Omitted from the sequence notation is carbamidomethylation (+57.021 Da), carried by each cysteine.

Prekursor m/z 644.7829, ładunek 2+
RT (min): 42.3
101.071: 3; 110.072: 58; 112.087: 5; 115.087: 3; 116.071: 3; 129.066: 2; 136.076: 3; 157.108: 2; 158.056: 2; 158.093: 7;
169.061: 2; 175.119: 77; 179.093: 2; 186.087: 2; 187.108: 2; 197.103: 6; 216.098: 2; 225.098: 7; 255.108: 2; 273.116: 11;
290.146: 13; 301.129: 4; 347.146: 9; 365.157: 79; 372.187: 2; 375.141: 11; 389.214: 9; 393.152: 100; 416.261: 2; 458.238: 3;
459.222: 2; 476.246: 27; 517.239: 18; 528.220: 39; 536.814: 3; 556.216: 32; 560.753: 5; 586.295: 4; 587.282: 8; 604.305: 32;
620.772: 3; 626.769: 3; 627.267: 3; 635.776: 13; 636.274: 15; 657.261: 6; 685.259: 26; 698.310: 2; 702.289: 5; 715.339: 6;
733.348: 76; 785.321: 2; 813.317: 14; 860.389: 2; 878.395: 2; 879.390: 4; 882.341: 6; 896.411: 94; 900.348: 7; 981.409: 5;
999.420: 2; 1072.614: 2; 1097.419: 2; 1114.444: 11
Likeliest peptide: (-17.03)-QGSHYEQSVDR, 99%
Modified residues: cyclisation to pyroglutamate on the N-terminus | Formula: C53H77N17O21 | Precursor error: +2.5 ppm | Species: Homo sapiens | Measured neutral mass: 1287.551 Da
Explained peaks: 393.152: b4; 896.411: y7; 365.157: a4; 175.119: y1; 733.348: y6; 110.072: Imm-H; 528.220: a5; 604.305: y5; 556.216: b5; 476.246: y4; 685.259: b6; 517.239: y8^2; 636.274: precursor-NH3^2; 813.317: b7; 635.776: precursor-H2O^2; 290.146: y2; 1114.444: b10; 375.141: b4-H2O; 273.116: y2-NH3; 389.214: y3; 587.282: y5-NH3; 158.093: y1-NH3; 225.098: internal-SH; 900.348: b8; 715.339: y6-H2O; 197.103: internal-SH-CO; 657.261: a6; 882.341: b8-H2O; 981.409: b9-H2O; 560.753: y9^2; 112.087: Imm-R-NH3; 586.295: y5-H2O; 879.390: y7-NH3; 301.129: internal-HY; 101.071: Imm-Q; 458.238: y4-H2O; 136.076: Imm-Y; 785.321: a7; 1097.419: b10-NH3; 878.395: y7-H2O; 216.098: internal-QS; 187.108: internal-SV; 157.108: y1-H2O; 999.420: b9; 372.187: y3-NH3; 169.061: b2; 459.222: y4-NH3

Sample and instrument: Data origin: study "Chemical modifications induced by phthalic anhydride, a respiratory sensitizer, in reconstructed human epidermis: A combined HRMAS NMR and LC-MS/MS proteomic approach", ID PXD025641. This sample is of Homo sapiens origin. Sample details: material: reconstructed human epidermis; treatment: phthalic anhydride (13C). The digestion used trypsin. Measurements were performed with Q Exactive HF as the instrument.